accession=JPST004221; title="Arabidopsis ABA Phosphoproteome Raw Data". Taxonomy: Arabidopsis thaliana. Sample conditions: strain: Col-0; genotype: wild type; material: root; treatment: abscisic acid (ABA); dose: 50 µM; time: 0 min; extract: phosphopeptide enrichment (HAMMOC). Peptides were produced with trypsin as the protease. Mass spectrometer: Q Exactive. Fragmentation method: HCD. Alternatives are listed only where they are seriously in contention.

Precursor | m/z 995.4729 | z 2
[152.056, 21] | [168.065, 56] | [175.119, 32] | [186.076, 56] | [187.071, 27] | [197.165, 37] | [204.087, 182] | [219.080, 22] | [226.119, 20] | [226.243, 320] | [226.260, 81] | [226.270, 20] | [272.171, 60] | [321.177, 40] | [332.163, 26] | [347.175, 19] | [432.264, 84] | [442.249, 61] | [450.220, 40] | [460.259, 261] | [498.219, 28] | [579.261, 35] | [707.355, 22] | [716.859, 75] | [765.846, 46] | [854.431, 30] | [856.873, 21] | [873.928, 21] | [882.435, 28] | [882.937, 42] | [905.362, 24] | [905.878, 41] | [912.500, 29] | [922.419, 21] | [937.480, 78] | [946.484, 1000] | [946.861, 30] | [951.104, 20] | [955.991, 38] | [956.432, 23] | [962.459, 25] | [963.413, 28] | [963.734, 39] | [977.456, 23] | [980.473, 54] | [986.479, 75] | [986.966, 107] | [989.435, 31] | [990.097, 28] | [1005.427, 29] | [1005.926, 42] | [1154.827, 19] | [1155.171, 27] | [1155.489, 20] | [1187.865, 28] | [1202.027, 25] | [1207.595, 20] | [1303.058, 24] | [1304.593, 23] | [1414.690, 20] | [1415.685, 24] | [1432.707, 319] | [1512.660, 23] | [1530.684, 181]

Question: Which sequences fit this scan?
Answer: KSMIPQNLGS(ph)FKEESSK
Est. probability: 0.99

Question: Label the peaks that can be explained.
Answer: parent-98(2+) at 946.48, y13-98 at 1432.71, b4 at 460.26, y13 at 1530.68, parent-17(2+) at 986.97, a4 at 432.26, y13-98(2+) at 716.86, b4-18 at 442.25, y9-98 at 980.47, y13(2+) at 765.85, y16-98(2+) 13C at 882.94, y3 at 321.18, y4 at 450.22, y5 at 579.26, y7 at 854.43, b8 at 912.50, y16-98(2+) at 882.44, internal SMI at 332.16, internal SM at 219.08, y6 at 707.36, b16(2+) at 922.42, y11-98 at 1207.60, internal PQ at 226.12, b3 at 347.18

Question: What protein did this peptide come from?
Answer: Patellin-3 (PATL3, Q56Z59), residues 99 to 115; number of other genes with the same peptide: 2.

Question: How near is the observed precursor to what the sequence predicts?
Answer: Compared with the calculated m/z (995.4712), the error amounts to +1.7 ppm.

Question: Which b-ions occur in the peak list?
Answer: b3, b4, b8 and b16.

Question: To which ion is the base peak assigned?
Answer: m/z 946.484: parent-98(2+), the whole peptide after loss of phosphoric acid.